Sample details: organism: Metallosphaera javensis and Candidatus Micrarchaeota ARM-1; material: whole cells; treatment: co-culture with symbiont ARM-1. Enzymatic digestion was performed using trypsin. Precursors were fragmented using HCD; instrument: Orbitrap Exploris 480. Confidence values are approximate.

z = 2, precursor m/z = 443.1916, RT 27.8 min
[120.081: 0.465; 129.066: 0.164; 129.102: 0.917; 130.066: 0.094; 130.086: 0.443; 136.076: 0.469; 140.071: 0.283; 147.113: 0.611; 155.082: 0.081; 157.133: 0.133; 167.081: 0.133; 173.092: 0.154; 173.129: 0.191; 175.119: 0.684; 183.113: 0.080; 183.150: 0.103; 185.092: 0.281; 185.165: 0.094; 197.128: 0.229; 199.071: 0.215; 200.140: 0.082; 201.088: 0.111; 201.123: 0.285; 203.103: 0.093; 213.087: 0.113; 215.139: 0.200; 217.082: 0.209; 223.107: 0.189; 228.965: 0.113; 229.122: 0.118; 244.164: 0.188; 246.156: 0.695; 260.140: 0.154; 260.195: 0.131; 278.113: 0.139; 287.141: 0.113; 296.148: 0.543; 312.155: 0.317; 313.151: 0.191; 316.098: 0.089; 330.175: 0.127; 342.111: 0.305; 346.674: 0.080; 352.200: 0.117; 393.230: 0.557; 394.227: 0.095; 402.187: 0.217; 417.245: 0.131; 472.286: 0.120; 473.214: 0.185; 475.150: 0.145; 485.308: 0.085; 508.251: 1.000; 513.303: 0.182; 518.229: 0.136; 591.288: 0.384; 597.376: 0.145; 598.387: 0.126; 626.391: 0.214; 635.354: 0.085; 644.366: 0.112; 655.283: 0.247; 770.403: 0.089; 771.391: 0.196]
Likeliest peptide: ETM[Oxidation]DFAR
Chance of being right: 0.99
Formula: C36H56N10O14S | Precursor mass error: -1.3 ppm | Share of listed intensity explained: 26% | Observed mass: 884.369 Da
Peak labels: {"y4": 508.251, "y2": 246.156, "y1": 175.119, "immonium F": 120.081, "y5-CH4SO": 591.288, "y5": 655.283, "b4-H2O": 475.150, "b2-H2O": 213.087, "a2": 203.103}